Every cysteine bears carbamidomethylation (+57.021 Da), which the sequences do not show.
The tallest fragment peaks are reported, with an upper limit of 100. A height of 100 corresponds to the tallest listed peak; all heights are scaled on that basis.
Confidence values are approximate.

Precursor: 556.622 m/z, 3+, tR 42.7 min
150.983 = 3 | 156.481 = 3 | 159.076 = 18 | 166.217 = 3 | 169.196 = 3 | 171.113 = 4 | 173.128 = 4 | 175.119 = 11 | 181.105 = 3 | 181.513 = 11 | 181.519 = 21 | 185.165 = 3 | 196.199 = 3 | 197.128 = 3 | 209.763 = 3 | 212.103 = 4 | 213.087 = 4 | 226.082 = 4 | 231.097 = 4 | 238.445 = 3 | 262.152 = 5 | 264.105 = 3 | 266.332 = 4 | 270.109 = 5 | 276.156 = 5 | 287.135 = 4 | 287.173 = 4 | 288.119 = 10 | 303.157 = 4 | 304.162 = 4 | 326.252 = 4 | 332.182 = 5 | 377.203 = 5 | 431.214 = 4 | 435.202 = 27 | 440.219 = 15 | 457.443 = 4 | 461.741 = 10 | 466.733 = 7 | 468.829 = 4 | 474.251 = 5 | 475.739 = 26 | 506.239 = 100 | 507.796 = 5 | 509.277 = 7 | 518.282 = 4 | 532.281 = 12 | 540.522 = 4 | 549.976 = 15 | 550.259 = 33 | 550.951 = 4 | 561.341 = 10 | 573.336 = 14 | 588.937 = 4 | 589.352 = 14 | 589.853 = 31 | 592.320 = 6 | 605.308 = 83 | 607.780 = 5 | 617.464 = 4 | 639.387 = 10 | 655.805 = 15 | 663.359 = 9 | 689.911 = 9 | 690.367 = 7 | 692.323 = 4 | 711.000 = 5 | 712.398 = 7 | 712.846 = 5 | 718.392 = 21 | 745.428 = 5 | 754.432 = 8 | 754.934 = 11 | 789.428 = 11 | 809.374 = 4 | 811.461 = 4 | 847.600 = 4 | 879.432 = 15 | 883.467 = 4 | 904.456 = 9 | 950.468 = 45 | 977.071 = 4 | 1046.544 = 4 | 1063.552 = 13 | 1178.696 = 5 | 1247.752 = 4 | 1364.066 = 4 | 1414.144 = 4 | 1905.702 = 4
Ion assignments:
m/z 175.119: y1
m/z 304.162: y2
m/z 435.202: y3
m/z 506.239: y4
m/z 605.308: y5
m/z 303.157: y5 2+
m/z 718.392: y6
m/z 789.428: y7
m/z 904.456: y8
m/z 171.113: b2
m/z 592.320: b6
m/z 663.359: b7
m/z 332.182: b7 2+
m/z 879.432: b9
m/z 440.219: b9 2+
m/z 950.468: b10
m/z 475.739: b10 2+
m/z 1063.552: b11
m/z 532.281: b11 2+
m/z 287.135: y2-NH3
m/z 431.214: b9-H2O 2+
m/z 466.733: b10-H2O 2+
m/z 550.951: precursor-NH3 3+
m/z 270.109: internal ATD-H2O
m/z 288.119: internal ATD
Rank 1: GLGHQVATDALVAMER
Reliability: high, 99%
Elemental formula: C70H118N22O23S; Theoretical neutral mass: 1666.8461 Da; Explained intensity: 51%; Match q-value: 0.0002; Observed mass: 1666.844 Da

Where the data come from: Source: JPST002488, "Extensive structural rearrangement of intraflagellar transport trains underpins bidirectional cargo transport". Biological source: Chlamydomonas reinhardtii. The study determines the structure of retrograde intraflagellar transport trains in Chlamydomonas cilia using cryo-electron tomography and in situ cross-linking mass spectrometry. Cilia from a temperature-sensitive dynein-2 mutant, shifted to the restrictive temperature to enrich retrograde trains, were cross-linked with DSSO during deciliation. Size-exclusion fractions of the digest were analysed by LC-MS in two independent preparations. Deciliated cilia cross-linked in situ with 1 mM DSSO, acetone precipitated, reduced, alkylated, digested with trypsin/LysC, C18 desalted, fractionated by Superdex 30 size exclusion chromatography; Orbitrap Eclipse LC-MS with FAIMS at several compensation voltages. Protein digestion was performed with trypsin. Analysis was carried out on Orbitrap Eclipse.